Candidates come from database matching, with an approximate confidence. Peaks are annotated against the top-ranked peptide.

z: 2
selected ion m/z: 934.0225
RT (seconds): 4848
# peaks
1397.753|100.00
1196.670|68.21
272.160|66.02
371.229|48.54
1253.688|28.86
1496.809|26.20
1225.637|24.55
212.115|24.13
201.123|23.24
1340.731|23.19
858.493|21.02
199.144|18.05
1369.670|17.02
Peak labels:
y8 858.493
y12 1196.670
y13 1253.688
y14 1340.731
y15 1397.753
y16 1496.809
b2 201.123
b3 272.160
b4 371.229
int. VV 199.144
Sequence: TVAVVGSGPAGLAAAQQLTR [90%]
PTMs: none
Formula: C80H139N25O26
Calculated monoisotopic mass: 1866.0323 Da
Precursor error: -1.0 ppm
Bonds covered: 8 of 19
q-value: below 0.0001
Observed mass: 1866.030 Da
Order taken from the database: T1-V2, P9-L12, A13-R20

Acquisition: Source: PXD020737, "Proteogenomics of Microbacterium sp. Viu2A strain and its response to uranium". Biological source: Microbacterium sp. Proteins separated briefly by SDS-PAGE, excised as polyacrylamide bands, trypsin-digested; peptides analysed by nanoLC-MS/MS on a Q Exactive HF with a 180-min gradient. Conditions of this sample: strain: Viu2A. Proteins were subjected to digestion with trypsin. Spectra from Q Exactive HF.